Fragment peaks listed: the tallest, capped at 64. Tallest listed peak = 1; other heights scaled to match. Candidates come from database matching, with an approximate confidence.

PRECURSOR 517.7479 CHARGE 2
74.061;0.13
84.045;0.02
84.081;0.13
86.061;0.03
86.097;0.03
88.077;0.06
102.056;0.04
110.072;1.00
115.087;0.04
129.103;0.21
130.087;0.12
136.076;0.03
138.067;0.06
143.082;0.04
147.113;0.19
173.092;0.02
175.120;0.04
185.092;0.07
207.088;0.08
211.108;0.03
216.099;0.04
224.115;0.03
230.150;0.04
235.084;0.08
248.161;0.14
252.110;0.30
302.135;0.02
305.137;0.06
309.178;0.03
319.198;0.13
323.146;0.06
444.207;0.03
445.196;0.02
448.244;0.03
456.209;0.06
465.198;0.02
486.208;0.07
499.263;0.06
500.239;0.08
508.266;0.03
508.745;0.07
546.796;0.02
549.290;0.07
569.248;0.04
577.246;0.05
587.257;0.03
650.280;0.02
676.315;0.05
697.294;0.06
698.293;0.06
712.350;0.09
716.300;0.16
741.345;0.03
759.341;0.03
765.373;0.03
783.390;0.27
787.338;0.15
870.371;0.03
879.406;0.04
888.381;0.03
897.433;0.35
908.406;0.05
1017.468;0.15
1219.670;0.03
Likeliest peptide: HNAYTEATK
Match probability: 99%
PTMs: none
Molecular formula: C44H67N13O16
Intensity explained: 76%
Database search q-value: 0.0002
From protein: Splicing factor 3B subunit 3 (SF3B3, Q15393)
Protein positions: 804-812
Organism: Homo sapiens
Observed mass: 1033.481 Da
Order taken from the database: none
Identified fragments:
* 147.11 = y1 +K
* 248.16 = y2 +T
* 319.20 = y3 +A
* 448.24 = y4 +E
* 549.29 = y5 +T
* 712.35 = y6 +Y
* 783.39 = y7 +A
* 897.43 = y8 +N
* 252.11 = b2 +HN
* 323.15 = b3 +A
* 486.21 = b4 +Y
* 587.26 = b5 +T
* 716.30 = b6 +E
* 787.34 = b7 +A
* 888.38 = b8 +T
* 129.10 = y1-H2O
* 130.09 = y1-NH3
* 230.15 = y2-H2O
* 765.37 = y7-H2O
* 235.08 = b2-NH3
* 305.14 = b3-H2O
* 569.25 = b5-H2O
* 698.29 = b6-H2O
* 870.37 = b8-H2O
* 224.12 = a2
* 759.34 = a7
* 508.75 = precursor-H2O^2+
* 173.09 = int. AT
* 302.14 = int. TEA
* 465.20 = int. AYTE
* 74.06 = T immonium
* 84.05 = E-H2O immonium
* 84.08 = K-NH3 immonium
* 102.06 = E immonium
* 110.07 = H immonium
* 136.08 = Y immonium

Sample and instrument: Origin (species): Homo sapiens. Conditions of this sample: extract: MHC class I immunoprecipitated peptides. Enzyme field: none; sample not digested. The mass spectrometer was orbitrap.